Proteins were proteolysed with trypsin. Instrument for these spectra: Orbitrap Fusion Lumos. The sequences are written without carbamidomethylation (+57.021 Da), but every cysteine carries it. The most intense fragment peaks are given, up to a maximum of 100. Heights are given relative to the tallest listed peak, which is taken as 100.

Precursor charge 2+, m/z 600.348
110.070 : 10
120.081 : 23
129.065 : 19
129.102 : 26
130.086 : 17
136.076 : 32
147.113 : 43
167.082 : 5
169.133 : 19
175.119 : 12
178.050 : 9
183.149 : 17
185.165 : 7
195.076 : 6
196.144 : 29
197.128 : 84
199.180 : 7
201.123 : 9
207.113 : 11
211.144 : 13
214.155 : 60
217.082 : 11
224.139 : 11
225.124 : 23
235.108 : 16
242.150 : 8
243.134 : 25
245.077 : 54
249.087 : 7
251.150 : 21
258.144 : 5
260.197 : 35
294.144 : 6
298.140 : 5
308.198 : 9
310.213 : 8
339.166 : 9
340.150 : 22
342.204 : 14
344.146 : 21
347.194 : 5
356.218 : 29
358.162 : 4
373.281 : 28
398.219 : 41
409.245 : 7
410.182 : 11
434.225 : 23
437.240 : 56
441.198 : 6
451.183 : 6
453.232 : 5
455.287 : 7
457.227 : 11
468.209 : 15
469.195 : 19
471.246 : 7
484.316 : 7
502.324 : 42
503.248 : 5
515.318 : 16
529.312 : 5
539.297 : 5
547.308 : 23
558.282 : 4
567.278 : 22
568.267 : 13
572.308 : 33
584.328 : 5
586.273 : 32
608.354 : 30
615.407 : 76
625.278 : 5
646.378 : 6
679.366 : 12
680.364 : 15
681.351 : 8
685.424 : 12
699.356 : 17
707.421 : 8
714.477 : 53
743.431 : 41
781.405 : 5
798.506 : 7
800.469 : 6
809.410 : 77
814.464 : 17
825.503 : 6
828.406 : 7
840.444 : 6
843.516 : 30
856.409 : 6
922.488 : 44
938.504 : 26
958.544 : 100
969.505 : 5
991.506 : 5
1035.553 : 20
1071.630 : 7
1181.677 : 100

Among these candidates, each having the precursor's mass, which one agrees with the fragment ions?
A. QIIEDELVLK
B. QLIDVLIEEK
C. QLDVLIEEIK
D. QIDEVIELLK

QIDEVIELLK, listed as D. Tally of matched b and y ions: 5 for A, 4 for B, 6 for C and 10 for D.

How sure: confident
Peak identities: 129.10 is y1-H2O; 130.09 is y1-NH3; 147.11 is y1; 214.16 is a2; 217.08 is internal DE-CO; 224.14 is b2-H2O; 225.12 is b2-NH3; 242.15 is b2; 243.13 is internal IE; 245.08 is internal DE; 260.20 is y2; 339.17 is b3-H2O; 340.15 is b3-NH3; 342.20 is internal EVI; 344.15 is internal DEV; 356.22 is internal IEL; 358.16 is internal IDE; 373.28 is y3; 455.29 is internal VIEL; 457.23 is internal IDEV; 468.21 is b4-H2O; 469.20 is b4-NH3; 471.25 is internal EVIE; 484.32 is y4-H2O; 502.32 is y4; 567.28 is b5-H2O; 568.27 is b5-NH3; 615.41 is y5; 680.36 is b6-H2O; 681.35 is b6-NH3; 714.48 is y6; 809.41 is b7-H2O; 825.50 is y7-H2O; 843.52 is y7; 922.49 is b8-H2O; 958.54 is y8; 1071.63 is y9